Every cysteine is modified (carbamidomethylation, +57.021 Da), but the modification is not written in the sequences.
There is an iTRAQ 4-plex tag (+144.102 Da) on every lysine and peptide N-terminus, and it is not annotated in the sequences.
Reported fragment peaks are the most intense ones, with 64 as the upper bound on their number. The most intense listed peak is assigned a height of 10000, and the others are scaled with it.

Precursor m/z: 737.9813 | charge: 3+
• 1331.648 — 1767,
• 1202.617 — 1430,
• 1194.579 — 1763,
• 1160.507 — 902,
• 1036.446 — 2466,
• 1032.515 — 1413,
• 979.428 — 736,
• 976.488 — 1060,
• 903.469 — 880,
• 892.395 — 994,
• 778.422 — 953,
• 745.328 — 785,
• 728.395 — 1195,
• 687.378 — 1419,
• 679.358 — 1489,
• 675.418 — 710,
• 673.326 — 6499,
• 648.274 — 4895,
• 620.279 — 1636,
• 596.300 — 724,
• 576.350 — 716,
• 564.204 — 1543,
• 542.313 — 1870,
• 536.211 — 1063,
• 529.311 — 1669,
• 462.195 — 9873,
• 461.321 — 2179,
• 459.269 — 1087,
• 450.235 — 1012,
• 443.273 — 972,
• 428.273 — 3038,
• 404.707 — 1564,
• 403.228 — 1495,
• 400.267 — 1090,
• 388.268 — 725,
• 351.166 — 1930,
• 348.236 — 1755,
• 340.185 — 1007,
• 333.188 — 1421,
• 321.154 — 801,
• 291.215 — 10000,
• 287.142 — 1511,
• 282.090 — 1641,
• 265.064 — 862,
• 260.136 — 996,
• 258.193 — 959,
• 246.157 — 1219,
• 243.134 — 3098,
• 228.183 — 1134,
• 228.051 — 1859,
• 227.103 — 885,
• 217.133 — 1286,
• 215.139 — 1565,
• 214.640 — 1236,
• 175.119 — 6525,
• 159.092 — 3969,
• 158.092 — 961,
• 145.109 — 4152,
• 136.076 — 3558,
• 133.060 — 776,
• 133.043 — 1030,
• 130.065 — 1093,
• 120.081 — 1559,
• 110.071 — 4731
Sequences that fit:
#1 DSDWPFCSDDDWNHK [99%]
Chemical formula: C91[13C]6H130N24[15N]2O32S
Precursor error: +0.6 ppm
Share of listed intensity explained: 42%
From protein: Fibrinogen alpha chain (Fga, E9PV24)
Protein positions: 50-64
Neutral mass: 2210.922 Da
Order taken from the database: S2-D3, S8-D11
Peak labels: imm(H) = 110.07; imm(F) = 120.08; imm(C(cam)) = 133.04; whole tag = 145.11; imm(W) = 159.09; y2^2 = 214.64; b1 = 260.14; y1 = 291.22; y2 = 428.27; b3 = 462.20; y3 = 542.31; a4 = 620.28; b4 = 648.27; y4 = 728.40; b5 = 745.33; b6 = 892.40; y8 = 1160.51

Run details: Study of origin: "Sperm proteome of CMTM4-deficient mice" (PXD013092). Sample from Mus musculus. Sample details: material: sperm; itraq mix: Cmtm4 knockout and wild type. Protease: trypsin. Acquisition instrument: Q Exactive.